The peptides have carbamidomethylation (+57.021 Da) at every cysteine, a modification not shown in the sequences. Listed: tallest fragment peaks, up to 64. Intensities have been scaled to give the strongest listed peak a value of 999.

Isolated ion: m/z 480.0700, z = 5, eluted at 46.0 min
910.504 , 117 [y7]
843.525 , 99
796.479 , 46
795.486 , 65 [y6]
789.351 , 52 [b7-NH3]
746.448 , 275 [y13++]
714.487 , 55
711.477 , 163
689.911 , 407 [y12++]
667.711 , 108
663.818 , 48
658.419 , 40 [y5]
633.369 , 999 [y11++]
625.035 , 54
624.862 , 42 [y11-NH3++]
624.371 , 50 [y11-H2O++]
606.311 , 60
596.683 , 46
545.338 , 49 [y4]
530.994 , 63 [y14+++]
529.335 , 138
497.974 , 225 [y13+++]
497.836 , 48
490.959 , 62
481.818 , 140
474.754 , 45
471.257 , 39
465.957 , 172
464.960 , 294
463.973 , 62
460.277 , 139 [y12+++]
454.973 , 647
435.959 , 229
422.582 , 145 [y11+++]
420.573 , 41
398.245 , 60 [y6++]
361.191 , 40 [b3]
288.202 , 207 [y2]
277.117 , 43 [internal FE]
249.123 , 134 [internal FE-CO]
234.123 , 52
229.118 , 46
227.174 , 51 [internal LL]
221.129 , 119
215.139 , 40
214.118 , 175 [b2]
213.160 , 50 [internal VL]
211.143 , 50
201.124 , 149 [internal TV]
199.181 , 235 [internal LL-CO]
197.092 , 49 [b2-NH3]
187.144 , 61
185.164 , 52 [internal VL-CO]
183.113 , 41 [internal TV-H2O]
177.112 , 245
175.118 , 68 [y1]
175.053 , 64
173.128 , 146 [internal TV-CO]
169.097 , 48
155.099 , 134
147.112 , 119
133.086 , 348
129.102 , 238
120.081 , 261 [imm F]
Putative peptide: VNFETNTVLLGGLKDHLKEIR
Assignment confidence: 99%
PTMs: none | Calculated mass: 2395.3223 Da | Share of listed intensity explained: 52% | Cleavages seen: 12 of 20 | Source protein: Glutamine--fructose-6-phosphate aminotransferase [isomerizing] 2 (GFPT2, O94808)

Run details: The analysed material came from Homo sapiens. Peptides were produced with trypsin as the protease. Fragmented using HCD.